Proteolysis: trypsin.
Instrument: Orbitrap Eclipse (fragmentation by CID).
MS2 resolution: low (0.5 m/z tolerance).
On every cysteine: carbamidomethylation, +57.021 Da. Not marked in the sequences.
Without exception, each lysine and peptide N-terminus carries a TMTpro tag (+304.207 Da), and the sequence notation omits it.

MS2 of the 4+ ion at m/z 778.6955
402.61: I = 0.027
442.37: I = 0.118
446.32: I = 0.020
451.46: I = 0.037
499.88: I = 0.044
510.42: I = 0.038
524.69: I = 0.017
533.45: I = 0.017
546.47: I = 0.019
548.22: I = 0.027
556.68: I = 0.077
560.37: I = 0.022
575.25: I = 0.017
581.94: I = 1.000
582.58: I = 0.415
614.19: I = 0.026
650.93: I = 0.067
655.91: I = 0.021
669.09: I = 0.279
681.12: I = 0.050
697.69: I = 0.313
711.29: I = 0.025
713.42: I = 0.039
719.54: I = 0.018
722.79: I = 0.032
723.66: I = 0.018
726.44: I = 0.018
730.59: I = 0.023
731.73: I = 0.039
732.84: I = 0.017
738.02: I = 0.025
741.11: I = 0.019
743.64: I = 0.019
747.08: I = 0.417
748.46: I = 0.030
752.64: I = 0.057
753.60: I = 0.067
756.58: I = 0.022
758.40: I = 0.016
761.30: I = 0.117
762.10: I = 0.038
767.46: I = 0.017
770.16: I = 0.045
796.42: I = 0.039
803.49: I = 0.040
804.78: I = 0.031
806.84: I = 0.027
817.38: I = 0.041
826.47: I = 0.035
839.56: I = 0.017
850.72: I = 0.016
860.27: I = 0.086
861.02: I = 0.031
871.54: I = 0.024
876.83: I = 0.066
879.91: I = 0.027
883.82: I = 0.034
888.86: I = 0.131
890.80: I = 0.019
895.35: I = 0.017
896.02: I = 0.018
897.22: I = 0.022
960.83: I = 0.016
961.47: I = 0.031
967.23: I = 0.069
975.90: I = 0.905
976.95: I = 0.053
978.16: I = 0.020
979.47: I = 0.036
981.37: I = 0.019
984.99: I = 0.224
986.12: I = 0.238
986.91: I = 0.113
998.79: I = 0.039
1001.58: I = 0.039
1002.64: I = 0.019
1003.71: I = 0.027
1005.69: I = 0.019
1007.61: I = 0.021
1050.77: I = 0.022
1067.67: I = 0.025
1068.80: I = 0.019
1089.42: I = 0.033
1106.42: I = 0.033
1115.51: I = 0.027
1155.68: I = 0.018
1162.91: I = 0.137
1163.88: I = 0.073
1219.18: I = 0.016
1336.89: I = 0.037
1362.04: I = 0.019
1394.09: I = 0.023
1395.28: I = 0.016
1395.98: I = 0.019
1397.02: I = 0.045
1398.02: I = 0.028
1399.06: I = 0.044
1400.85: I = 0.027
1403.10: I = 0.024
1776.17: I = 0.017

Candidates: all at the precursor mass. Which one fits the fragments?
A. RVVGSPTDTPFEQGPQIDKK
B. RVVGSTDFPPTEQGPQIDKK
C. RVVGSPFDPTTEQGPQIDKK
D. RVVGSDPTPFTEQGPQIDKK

Answer: C, RVVGSPFDPTTEQGPQIDKK. b and y ions with a match: 26 for A, 26 for B, 32 for C and 25 for D.

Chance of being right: 0.99
Ions assigned:
ion	m/z
y1	451.46
y2^2+	442.37
y3	998.79
y3^2+	499.88
y6	1336.89
y6^2+	669.09
y7^2+	697.69
y8^2+	761.30
y12^2+	975.90
b2	560.37
b5	803.49
b8	1162.91
b8^2+	581.94
b10^2+	681.12
b13^2+	860.27
b14^2+	888.86
b8 isotope	1163.88